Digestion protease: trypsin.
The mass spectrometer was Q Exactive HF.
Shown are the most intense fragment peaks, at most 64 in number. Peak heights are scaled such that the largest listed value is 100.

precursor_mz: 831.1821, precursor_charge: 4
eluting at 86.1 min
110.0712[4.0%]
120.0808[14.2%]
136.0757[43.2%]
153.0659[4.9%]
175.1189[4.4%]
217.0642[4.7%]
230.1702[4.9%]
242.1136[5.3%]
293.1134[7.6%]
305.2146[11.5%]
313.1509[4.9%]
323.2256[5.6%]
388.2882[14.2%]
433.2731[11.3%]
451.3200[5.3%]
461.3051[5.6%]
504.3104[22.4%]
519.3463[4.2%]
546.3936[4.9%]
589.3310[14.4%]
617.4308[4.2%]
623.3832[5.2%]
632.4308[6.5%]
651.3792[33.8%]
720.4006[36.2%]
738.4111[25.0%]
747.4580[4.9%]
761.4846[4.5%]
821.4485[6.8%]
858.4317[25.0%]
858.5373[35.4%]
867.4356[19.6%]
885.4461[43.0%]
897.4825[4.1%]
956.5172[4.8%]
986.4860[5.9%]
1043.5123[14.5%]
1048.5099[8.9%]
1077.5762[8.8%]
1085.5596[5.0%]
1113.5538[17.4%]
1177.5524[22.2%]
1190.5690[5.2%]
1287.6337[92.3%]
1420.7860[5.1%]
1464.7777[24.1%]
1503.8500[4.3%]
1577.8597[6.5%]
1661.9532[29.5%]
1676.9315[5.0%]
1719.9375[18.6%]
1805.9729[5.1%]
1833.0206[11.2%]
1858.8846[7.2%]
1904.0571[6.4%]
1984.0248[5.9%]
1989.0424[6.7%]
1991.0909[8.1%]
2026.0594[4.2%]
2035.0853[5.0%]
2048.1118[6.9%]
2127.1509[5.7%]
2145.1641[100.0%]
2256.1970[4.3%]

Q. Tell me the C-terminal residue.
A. Arginine [R].

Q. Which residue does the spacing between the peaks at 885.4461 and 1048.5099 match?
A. The residue mass of tyrosine (Y) is 163.0633, which matches the gap of 163.0638.

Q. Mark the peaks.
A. 2145.1641 y19+; 1287.6337 y13+; 136.0757 imm Y; 885.4461 b5+; 720.4006 b4-H2O+; 858.5373 int(PGSALK(tmtpro)); 651.3792 b3+; 738.4111 b4+; 858.4317 y8+; 504.3104 b2+; 1177.5524 b7+; 867.4356 b5-H2O+; 1719.9375 y14+; 1113.5538 b7-CH4SO+; 1043.5123 y11+; 589.3310 y5+; 120.0808 imm F; 305.2146 tag ion; 433.2731 b1+; 1833.0206 y15+; 1048.5099 b6+; 1991.0909 y17+; 293.1134 int(YE); 2048.1118 y18+; 821.4485 b5-CH4SO+; 1904.0571 y16+; 986.4860 y10+; 2127.1509 y19-H2O+; 242.1136 int(PGS); 623.3832 a3+; 2035.0853 b13+; 313.1509 int(PGSA); 546.3936 int(LK(tmtpro)); 175.1189 y1+; 2256.1970 y20-H2O+; 617.4308 int(ALK(tmtpro))

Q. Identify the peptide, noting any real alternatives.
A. (tmtpro)-QAFSM(ox)YEPGSALK(tmtpro)PFGGAPGDELATR
Probability: 0.99

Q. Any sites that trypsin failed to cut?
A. No missed cleavages.